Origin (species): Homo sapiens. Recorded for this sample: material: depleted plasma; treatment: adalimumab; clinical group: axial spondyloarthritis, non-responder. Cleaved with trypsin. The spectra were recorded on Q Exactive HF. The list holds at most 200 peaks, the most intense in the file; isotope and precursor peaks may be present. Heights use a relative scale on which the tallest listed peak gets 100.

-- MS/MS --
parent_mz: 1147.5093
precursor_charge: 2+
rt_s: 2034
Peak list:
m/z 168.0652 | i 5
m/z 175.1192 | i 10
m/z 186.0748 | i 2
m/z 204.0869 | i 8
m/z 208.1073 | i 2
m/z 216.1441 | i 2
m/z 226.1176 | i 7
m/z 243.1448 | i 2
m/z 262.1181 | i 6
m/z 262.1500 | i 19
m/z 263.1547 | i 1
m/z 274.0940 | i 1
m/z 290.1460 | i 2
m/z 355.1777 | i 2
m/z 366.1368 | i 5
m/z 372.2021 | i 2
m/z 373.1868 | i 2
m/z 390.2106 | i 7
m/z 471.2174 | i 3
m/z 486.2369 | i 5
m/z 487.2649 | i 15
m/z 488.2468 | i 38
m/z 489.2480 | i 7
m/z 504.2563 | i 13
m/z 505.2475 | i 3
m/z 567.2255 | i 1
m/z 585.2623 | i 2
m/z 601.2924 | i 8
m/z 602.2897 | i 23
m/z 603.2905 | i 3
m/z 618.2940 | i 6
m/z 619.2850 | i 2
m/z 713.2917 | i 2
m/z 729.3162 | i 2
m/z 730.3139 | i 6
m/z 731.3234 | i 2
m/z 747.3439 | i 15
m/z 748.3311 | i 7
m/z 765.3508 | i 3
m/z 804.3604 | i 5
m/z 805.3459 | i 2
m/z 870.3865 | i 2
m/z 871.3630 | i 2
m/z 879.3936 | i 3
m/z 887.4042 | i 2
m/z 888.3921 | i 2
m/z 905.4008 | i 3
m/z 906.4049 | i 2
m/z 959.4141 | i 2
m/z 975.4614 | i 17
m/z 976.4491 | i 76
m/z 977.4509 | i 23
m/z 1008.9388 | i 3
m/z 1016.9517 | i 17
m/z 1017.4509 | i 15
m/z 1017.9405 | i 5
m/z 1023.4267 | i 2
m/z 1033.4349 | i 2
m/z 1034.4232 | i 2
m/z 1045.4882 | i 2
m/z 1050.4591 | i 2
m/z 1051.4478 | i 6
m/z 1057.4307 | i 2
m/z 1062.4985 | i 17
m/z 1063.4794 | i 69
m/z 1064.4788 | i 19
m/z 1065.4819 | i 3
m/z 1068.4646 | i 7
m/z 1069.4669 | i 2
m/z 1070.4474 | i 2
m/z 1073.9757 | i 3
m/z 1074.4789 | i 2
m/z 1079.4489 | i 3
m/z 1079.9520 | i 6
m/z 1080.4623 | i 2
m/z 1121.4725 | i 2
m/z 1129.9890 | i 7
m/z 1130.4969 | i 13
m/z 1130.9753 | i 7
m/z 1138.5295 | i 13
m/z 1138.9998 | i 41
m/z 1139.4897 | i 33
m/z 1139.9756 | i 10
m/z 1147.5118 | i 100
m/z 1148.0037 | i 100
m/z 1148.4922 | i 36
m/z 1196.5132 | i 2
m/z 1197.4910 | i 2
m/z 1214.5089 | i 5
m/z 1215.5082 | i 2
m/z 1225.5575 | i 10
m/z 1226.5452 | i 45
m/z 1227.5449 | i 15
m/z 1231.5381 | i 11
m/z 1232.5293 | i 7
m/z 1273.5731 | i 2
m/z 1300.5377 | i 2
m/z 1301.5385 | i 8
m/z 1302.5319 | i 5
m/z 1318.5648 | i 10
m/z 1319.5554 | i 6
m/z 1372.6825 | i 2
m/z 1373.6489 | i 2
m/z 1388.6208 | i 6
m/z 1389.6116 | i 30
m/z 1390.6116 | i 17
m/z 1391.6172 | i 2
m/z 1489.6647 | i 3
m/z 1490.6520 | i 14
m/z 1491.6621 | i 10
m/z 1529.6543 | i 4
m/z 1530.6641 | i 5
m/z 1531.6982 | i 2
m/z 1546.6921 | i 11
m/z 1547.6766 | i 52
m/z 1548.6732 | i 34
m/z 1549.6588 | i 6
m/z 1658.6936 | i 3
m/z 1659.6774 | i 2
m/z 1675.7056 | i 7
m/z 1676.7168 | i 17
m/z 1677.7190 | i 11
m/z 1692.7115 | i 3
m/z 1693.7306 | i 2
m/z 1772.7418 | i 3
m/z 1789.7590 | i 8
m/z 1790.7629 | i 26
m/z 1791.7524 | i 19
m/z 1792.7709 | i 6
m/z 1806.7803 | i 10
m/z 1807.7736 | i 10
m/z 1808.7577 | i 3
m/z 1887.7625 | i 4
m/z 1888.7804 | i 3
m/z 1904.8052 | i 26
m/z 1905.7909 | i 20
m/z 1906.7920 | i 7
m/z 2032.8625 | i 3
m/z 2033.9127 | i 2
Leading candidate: FNKNNEGTYYSPNYNPQ[+0.9840]SR
Estimated confidence: 99%
Modified residues: deamidation on Q17
Formula: C100H140N28O35
Organism: Homo sapiens
Order taken from the database: P16-Q17
Marked peaks:
- 175.1192: y1
- 243.1448: int NK
- 262.1181: b2
- 262.1500: y2
- 263.1547: y2 13C
- 372.2021: b3-H2O
- 373.1868: b3-NH3
- 390.2106: b3
- 471.2174: y4-NH3
- 488.2468: y4
- 489.2480: y4 13C
- 504.2563: b4
- 585.2623: y5-NH3
- 602.2897: y5
- 603.2905: y5 13C
- 618.2940: b5
- 730.3139: b6-NH3
- 731.3234: b6-NH3 13C
- 747.3439: b6
- 748.3311: y6-NH3
- 765.3508: y6
- 804.3604: b7
- 879.3936: y7
- 887.4042: b8-H2O
- 888.3921: b8-NH3
- 905.4008: b8
- 906.4049: b8 13C
- 959.4141: y8-NH3
- 976.4491: y8
- 977.4509: y8 13C
- 1050.4591: b9-H2O
- 1051.4478: b9-NH3
- 1063.4794: y9
- 1064.4788: y9 13C
- 1065.4819: y9 13C2
- 1068.4646: b9
- 1069.4669: b9 13C
- 1073.9757: y18^2
- 1074.4789: y18^2 13C
- 1138.9998: prec-NH3^2
- 1147.5118: prec^2
- 1148.0037: prec^2 13C
- 1214.5089: b10-NH3
- 1215.5082: b10-NH3 13C
- 1226.5452: y10
- 1227.5449: y10 13C
- 1231.5381: b10
- 1301.5385: b11-NH3
- 1302.5319: b11-NH3 13C
- 1318.5648: b11
- 1389.6116: y11
- 1390.6116: y11 13C
- 1391.6172: y11 13C2
- 1490.6520: y12
- 1491.6621: y12 13C
- 1529.6543: b13
- 1530.6641: y13-NH3
- 1547.6766: y13
- 1548.6732: y13 13C
- 1658.6936: y14-H2O
- 1675.7056: b14-NH3
- 1676.7168: y14
- 1677.7190: y14 13C
- 1692.7115: b14
- 1772.7418: y15-H2O
- 1789.7590: b15-NH3
- 1790.7629: y15
- 1791.7524: y15 13C
- 1792.7709: y15 13C2
- 1806.7803: b15
- 1807.7736: b15 13C
- 1887.7625: y16-NH3
- 1888.7804: y16-NH3 13C
- 1904.8052: y16
- 2032.8625: b17